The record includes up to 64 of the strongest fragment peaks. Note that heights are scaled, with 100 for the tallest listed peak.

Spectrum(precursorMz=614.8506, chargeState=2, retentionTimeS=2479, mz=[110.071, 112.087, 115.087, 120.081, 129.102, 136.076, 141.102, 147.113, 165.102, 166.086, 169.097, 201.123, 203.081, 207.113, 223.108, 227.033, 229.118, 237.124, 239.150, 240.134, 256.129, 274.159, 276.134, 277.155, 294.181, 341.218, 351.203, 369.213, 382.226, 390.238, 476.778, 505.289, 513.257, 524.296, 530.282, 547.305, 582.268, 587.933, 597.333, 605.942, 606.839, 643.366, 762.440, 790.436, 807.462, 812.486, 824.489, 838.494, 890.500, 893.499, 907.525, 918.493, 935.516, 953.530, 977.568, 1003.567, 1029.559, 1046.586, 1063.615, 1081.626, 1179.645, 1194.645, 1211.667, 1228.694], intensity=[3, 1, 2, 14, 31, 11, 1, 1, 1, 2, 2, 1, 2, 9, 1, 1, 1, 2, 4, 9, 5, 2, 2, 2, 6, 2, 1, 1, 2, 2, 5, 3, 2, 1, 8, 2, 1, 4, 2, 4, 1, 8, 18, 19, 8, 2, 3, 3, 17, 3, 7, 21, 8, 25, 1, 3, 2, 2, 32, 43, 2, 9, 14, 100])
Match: AYRRIFQKF - 0.99
PTMs: none; Chemical formula: C59H89N17O12; Calculated mass: 1227.6877 Da; Intensity explained: 52%; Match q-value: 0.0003; Species: Homo sapiens; Neutral mass: 1227.687 Da
Annotation:
Imm-R-NH3: 112.087
Imm-F: 120.081
Imm-Y: 136.076
y1: 166.086
a2: 207.113
b4^2+: 274.159
y2-NH3: 277.155
y2: 294.181
b4-NH3: 530.282
b4: 547.305
b5-NH3: 643.366
b6-NH3: 790.436
b6: 807.462
y6: 838.494
a7: 907.525
b7-NH3: 918.493
b7: 935.516
y7-NH3: 977.568
b8-NH3: 1046.586
b8: 1063.615
p: 1228.694

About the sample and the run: The specimen is from Homo sapiens. The peptides were not produced by a protease digestion step. Data were collected on orbitrap.